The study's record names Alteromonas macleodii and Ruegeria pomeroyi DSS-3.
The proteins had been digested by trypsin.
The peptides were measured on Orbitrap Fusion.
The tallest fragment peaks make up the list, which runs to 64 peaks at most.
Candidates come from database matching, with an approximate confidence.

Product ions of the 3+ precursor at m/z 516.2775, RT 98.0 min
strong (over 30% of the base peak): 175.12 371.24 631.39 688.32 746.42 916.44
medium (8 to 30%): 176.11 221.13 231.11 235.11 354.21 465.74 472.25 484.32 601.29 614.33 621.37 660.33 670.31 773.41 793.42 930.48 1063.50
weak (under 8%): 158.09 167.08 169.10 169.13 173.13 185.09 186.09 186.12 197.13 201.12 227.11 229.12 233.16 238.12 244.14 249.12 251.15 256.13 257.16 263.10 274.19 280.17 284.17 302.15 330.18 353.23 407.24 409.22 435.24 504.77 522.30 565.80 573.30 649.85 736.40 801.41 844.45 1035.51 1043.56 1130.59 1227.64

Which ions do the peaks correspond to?
158.09: y1-NH3+
169.13: internal-PV-CO
173.13: internal-SL-CO
175.12: y1+
186.12: y3++
197.13: internal-PV
201.12: internal-SL
227.11: b2-NH3+
229.12: internal-ID
235.11: internal-DF-CO
244.14: b2+
257.16: y2-NH3+
263.10: internal-DF
274.19: y2+
353.23: y3-H2O+
354.21: y3-NH3+
371.24: y3+
435.24: y11+++
472.25: b4+
484.32: y4+
573.30: a5+
601.29: b5+
631.39: y5+
660.33: a6+
670.31: b6-H2O+
688.32: b6+
746.42: y6+
773.41: a7+
801.41: b7+
916.44: b8+
1035.51: a9+
1063.50: b9+

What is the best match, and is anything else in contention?
SRIDESLDFIPVR (99%)
Looks chimeric with: FTAPSLHGDVLSFR, charge 3, m/z 516.27; its peaks: b2+ 249.12, y3+ 409.22, y5+ 621.37, y6+ 736.40, y7+ 793.42, y8+ 930.48, y9+ 1043.56, y10+ 1130.59, y11+ 1227.64